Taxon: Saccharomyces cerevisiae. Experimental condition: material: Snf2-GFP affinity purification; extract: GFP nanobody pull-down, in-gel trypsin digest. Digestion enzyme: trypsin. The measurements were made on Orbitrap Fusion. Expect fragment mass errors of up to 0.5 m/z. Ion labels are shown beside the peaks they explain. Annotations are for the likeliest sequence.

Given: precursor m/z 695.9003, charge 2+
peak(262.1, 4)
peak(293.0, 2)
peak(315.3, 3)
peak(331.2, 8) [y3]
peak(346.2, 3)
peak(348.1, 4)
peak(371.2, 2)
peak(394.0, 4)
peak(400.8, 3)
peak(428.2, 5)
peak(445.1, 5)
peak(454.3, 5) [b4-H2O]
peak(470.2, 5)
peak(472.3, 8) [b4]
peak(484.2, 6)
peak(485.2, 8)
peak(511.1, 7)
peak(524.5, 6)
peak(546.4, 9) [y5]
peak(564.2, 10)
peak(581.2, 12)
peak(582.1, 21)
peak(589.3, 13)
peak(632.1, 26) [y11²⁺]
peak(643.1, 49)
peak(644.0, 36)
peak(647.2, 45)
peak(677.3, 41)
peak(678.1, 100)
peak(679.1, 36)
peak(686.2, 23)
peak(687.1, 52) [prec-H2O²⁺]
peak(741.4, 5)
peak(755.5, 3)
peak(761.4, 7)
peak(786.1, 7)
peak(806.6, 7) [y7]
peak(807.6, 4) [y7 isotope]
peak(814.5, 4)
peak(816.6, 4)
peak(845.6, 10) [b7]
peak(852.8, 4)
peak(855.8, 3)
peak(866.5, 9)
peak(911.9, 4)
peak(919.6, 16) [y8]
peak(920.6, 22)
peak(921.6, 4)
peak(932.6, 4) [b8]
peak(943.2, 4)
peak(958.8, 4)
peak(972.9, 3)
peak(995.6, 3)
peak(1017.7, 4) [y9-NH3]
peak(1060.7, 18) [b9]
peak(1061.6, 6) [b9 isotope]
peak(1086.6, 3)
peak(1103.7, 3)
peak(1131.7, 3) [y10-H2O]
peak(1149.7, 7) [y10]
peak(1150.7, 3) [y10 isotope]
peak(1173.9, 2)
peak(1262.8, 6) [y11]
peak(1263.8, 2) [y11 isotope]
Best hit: KLS[+27.9949]DIFLSKPSK
Estimated confidence: 90%
Modifications: formylation on S3
Theoretical neutral mass: 1389.7868 Da
Share of listed intensity explained: 27%
Taxon: Saccharomyces cerevisiae
Precursor neutral mass: 1389.786 Da